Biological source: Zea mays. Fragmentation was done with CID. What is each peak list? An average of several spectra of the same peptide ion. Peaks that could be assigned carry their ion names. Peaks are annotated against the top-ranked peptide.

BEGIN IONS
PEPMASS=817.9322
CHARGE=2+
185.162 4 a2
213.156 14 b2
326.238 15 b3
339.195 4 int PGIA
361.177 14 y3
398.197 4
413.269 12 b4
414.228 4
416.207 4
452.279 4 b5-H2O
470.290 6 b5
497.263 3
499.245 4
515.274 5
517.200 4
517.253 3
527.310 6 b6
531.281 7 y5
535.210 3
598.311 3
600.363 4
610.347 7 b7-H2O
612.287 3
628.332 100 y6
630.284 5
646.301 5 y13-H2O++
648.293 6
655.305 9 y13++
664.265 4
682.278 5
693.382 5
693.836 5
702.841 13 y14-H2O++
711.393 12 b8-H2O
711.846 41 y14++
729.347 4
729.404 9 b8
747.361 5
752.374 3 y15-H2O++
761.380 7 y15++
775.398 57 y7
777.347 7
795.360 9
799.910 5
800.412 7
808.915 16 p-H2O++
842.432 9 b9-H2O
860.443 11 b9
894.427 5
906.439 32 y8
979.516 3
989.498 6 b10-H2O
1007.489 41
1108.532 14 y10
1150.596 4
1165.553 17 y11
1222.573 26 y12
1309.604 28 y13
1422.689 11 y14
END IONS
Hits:
#1 IVLSGGTTMFPGIADR 99%
PTMs: none; Calculated mass: 1633.8498 Da; Intensity explained: 76%; Bond coverage: 11 of 15; Stretches of unproven order: G12-I13, A14-R16